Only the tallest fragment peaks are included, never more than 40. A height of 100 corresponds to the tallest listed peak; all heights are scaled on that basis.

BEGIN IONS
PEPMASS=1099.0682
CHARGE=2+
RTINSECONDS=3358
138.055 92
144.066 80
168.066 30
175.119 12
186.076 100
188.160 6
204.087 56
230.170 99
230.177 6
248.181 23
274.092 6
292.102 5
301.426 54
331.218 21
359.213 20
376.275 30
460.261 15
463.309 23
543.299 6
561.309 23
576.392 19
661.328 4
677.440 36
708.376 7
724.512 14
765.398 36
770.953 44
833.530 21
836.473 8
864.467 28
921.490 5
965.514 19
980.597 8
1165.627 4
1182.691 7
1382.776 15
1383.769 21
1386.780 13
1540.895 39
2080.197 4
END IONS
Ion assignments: 376.275 y1 +K[+229.1629], 463.309 y2 +S, 576.392 y3 +L, 677.440 y4 +T, 833.530 y6 +GV, 980.597 y7 +F, 1182.691 y9 +TT, 359.213 b1 +[+229.1629]-E, 460.261 b2 +T, 561.309 b3 +T, 708.376 b4 +F, 765.398 b5 +G, 864.467 b6 +V, 965.514 b7 +T, 1165.627 b9 +LS, 543.299 b3-H2O, 331.218 a1, 836.473 a6, 138.055 HexNAc fragment, 144.066 HexNAc fragment, 168.066 HexNAc-2H2O, 186.076 HexNAc-H2O, 204.087 HexNAc, 274.092 NeuAc-H2O, 292.102 NeuAc, 770.953 Y0++, 1540.895 Y0, 230.170 whole tag
Likeliest peptide: [+229.1629]-ETTFGVTLSK[+229.1629], carrying O-linked sugar of composition HexNAc1Hex1NeuAc1 (+656.228 Da) at an undetermined site
Chance of being right: 0.90
Other candidates: nothing close
Measured neutral mass: 2196.122 Da

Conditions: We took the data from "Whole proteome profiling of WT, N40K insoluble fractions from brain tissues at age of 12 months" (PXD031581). Species of origin: Mus musculus. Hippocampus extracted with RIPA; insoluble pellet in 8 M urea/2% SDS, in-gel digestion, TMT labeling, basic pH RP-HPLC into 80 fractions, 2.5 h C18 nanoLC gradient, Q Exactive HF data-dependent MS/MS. Sample conditions: run type: fraction series; material: hippocampus; time: 12 months of age; extract: RIPA-insoluble fraction (8 M urea, 2% SDS); tmt mix: wild type and N40K transgenic; fraction: 36. Proteins were digested with trypsin. Fragmentation by HCD; spectra measured on Q Exactive HF.